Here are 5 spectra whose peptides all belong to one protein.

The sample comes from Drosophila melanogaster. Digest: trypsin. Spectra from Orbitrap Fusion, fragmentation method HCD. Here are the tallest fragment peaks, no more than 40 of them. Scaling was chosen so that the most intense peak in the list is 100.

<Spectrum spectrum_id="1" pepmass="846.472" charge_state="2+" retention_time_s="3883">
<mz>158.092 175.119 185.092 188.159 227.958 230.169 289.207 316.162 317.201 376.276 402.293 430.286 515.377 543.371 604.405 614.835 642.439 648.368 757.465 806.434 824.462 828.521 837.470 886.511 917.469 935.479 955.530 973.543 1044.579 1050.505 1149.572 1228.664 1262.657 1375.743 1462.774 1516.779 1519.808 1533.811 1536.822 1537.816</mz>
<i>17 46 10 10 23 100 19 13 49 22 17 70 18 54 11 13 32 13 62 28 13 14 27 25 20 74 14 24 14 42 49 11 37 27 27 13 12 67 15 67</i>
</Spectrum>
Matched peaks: 175.119 y1 | 648.368 y6 | 806.434 y8 | 935.479 y9 | 1050.505 y10 | 1149.572 y11 | 1262.657 y12 | 1375.743 y13 | 317.201 b1 | 430.286 b2 | 543.371 b3 | 642.439 b4 | 757.465 b5 | 886.511 b6 | 973.543 b7 | 1044.579 b8 | 158.092 y1-NH3 | 316.162 y3-NH3 | 917.469 y9-H2O | 955.530 b7-H2O | 1228.664 b10-H2O | 289.207 a1 | 402.293 a2 | 515.377 a3 | 837.470 precursor-H2O++ | 230.169 tag ion
Best candidate: (+229.16)-SLLVDESATTLASR, probability 0.99

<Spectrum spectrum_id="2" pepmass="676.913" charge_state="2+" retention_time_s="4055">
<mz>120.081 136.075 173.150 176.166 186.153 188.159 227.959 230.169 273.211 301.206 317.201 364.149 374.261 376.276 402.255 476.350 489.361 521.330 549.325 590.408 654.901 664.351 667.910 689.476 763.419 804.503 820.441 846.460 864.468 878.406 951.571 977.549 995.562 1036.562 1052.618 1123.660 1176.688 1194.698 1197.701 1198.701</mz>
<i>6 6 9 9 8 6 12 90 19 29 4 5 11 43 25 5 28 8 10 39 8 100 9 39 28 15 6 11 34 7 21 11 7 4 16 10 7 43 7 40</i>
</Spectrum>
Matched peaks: 376.276 y1 | 489.361 y2 | 590.408 y3 | 689.476 y4 | 804.503 y5 | 951.571 y6 | 1052.618 y7 | 301.206 b1 | 402.255 b2 | 549.325 b3 | 664.351 b4 | 763.419 b5 | 864.468 b6 | 977.549 b7 | 846.460 b6-H2O | 273.211 a1 | 374.261 a2 | 521.330 a3 | 667.910 precursor-H2O++ | 364.149 int(TFD) | 120.081 imm. F | 230.169 tag ion
Best candidate: (+229.16)-ATFDVTLK(+229.16), probability 0.99

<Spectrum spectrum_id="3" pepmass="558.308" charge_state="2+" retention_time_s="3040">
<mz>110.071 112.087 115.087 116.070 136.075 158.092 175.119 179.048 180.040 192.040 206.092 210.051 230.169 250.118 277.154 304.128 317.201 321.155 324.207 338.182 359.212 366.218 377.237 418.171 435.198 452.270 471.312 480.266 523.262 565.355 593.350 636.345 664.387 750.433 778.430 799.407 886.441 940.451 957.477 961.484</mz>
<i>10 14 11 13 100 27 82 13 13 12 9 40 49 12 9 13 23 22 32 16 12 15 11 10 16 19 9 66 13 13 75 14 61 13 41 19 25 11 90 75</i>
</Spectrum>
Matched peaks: 175.119 y1 | 338.182 y2 | 523.262 y4 | 636.345 y5 | 799.407 y6 | 317.201 b1 | 480.266 b2 | 593.350 b3 | 664.387 b4 | 778.430 b5 | 158.092 y1-NH3 | 321.155 y2-NH3 | 435.198 y3-NH3 | 452.270 a2 | 565.355 a3 | 750.433 a5 | 277.154 int(YL) | 112.087 imm. R-NH3 | 136.075 imm. Y | 230.169 tag ion
Best candidate: (+229.16)-SYLANYR, probability 0.99

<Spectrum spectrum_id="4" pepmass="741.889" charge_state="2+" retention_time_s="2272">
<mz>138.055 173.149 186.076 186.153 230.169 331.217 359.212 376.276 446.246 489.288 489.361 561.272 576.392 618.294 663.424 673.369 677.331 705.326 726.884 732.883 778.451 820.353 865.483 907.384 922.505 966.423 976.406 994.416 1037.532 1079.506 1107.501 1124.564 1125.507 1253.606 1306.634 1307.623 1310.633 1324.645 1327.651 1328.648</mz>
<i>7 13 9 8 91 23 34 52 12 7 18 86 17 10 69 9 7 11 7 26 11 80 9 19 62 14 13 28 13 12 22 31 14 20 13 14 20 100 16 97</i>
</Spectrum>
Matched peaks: 376.276 y1 | 489.361 y2 | 576.392 y3 | 663.424 y4 | 778.451 y5 | 865.483 y6 | 922.505 y7 | 1037.532 y8 | 1124.564 y9 | 359.212 b1 | 446.246 b2 | 561.272 b3 | 618.294 b4 | 705.326 b5 | 820.353 b6 | 907.384 b7 | 994.416 b8 | 1107.501 b9 | 976.406 b8-H2O | 331.217 a1 | 677.331 a5 | 966.423 a8 | 1079.506 a9 | 732.883 precursor-H2O++ | 230.169 tag ion
Best candidate: (+229.16)-ESDGSDSSLK(+229.16), probability 0.99

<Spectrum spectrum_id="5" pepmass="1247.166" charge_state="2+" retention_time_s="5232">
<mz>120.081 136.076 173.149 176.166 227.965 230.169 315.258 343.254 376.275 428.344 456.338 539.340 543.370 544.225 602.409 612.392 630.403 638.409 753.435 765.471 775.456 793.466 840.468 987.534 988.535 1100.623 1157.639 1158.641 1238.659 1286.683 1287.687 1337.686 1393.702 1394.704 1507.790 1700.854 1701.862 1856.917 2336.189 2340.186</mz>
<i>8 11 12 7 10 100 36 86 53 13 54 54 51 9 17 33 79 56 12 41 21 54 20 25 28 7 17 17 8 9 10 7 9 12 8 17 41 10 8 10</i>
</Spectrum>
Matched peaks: 376.275 y1 | 539.340 y2 | 638.409 y3 | 753.435 y4 | 840.468 y5 | 987.534 y6 | 1100.623 y7 | 1157.639 y8 | 1286.683 y9 | 1700.854 y13 | 343.254 b1 | 456.338 b2 | 543.370 b3 | 630.403 b4 | 793.466 b5 | 1393.702 b11 | 612.392 b4-H2O | 775.456 b5-H2O | 315.258 a1 | 428.344 a2 | 602.409 a4 | 765.471 a5 | 1238.659 precursor-NH3++ | 544.225 int(PSTEE) | 120.081 imm. F | 136.076 imm. Y | 230.169 tag ion | 988.535 y6 isotope | 1158.641 y8 isotope | 1287.687 y9 isotope | 1394.704 b11 isotope
Best candidate: (+229.16)-LISSYPSTEEGIFSDVYK(+229.16), probability 0.99

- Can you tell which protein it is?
  Aminopeptidase (Dmel\CG31198, Q8IN25).

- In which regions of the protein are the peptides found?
  ATFDVTLK (201-208), LISSYPSTEEGIFSDVYK (221-238), SLLVDESATTLASR (330-343), ESDGSDSSLK (532-541), SYLANYR (909-915).

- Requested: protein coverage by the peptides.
  57 of 940 residues; coverage 6%.